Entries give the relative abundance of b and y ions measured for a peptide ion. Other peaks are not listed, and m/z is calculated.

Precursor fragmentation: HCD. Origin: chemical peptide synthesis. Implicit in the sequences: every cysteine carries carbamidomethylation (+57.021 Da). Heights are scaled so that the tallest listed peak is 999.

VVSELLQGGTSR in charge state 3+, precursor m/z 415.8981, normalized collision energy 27
175.119: I = 120 "y1"
199.144: I = 280 "b2"
262.151: I = 70 "y2"
286.176: I = 50 "b3"
303.154: I = 60 "y6^2"
359.696: I = 10 "y7^2"
363.199: I = 20 "y3"
415.219: I = 350 "b4"
420.220: I = 100 "y4"
477.242: I = 999 "y5"
528.303: I = 330 "b5"
605.300: I = 470 "y6"
641.387: I = 60 "b6"
718.384: I = 120 "y7"
831.468: I = 30 "y8"

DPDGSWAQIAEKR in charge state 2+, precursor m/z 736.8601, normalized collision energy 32
175.119: I = 230 "y1"
213.087: I = 220 "b2"
303.214: I = 280 "y2"
328.114: I = 180 "b3"
385.135: I = 120 "b4"
408.240: I = 20 "y7^2"
432.257: I = 110 "y3"
472.167: I = 240 "b5"
501.280: I = 70 "y8^2"
503.294: I = 320 "y4"
544.796: I = 50 "y9^2"
573.307: I = 310 "y10^2"
616.378: I = 250 "y5"
630.820: I = 120 "y11^2"
658.247: I = 80 "b6"
679.347: I = 999 "y12^2"
729.284: I = 120 "b7"
744.436: I = 400 "y6"
815.473: I = 679 "y7"
857.342: I = 60 "b8"
970.427: I = 30 "b9"
1001.553: I = 450 "y8"
1041.464: I = 10 "b10"
1088.585: I = 180 "y9"
1145.606: I = 240 "y10"
1260.633: I = 190 "y11"

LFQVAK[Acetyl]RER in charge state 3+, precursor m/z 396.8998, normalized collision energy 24
175.119: I = 40 "y1"
261.160: I = 50 "b2"
351.206: I = 50 "y5^2"
389.218: I = 10 "b3"
400.741: I = 180 "y6^2"
464.770: I = 999 "y7^2"
538.304: I = 839 "y8^2"

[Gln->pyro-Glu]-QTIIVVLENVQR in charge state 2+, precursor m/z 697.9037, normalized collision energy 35
175.119: I = 140 "y1"
303.178: I = 60 "y2"
326.171: I = 140 "b3"
402.246: I = 50 "y3"
429.246: I = 20 "y7^2"
439.255: I = 809 "b4"
516.289: I = 220 "y4"
538.324: I = 310 "b5"
637.392: I = 60 "b6"
645.331: I = 360 "y5"
758.416: I = 769 "y6"
857.484: I = 999 "y7"
956.552: I = 599 "y8"
1069.636: I = 60 "y9"

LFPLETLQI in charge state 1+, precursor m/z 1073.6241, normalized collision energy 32
260.160: I = 360 "y2"
261.160: I = 380 "b2"
358.213: I = 410 "b3"
373.245: I = 70 "y3"
471.297: I = 150 "b4"
474.292: I = 70 "y4"
600.339: I = 260 "b5"
603.335: I = 70 "y5"
701.387: I = 559 "b6"
813.472: I = 999 "y7"
814.471: I = 260 "b7"
942.529: I = 60 "b8"
960.540: I = 180 "y8"